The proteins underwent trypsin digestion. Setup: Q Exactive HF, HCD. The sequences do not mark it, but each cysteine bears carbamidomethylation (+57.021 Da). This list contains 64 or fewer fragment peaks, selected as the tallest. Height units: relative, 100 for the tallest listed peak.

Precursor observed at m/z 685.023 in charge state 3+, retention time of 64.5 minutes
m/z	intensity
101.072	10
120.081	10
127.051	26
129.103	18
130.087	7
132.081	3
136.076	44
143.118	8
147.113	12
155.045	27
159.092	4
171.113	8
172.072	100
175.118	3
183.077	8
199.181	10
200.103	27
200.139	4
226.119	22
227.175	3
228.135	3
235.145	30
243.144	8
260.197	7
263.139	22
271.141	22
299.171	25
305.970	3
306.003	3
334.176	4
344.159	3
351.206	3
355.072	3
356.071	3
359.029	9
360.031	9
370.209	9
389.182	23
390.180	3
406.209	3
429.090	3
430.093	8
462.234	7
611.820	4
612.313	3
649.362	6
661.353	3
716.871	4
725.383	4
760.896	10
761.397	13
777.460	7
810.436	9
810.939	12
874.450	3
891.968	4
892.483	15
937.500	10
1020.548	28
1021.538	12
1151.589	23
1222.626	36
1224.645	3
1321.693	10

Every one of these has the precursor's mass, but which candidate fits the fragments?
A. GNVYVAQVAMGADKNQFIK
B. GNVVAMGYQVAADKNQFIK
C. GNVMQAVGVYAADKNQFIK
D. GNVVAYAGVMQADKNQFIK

(A)
Compare the matched b and y ions: 17 for A, 9 for B, 8 for C and 14 for D.

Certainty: 99%
Assignments:
y1: 147.113
y2: 260.197
y5: 649.362
y6: 777.460
y7: 892.483
y9: 1020.548
y10: 1151.589
y11: 1222.626
y11++: 611.820
y12: 1321.693
y12++: 661.353
y13++: 725.383
y14++: 760.896
y15++: 810.436
y16++: 891.968
b2: 172.072
b3: 271.141
y1-H2O: 129.103
y1-NH3: 130.087
y13-NH3++: 716.871
b2-NH3: 155.045
a3: 243.144
int. VA-CO: 143.118
int. VA: 171.113
int. AQ: 200.103
int. QV-CO: 200.139
int. QV: 228.135
int. VY-CO: 235.145
int. VY: 263.139
int. VAQ: 299.171
int. YVA: 334.176
int. AQVA: 370.209
int. NQF: 390.180
int. YVAQ: 462.234
Q immonium: 101.072
F immonium: 120.081
Y immonium: 136.076
y14++ iso1: 761.397
y15++ iso1: 810.939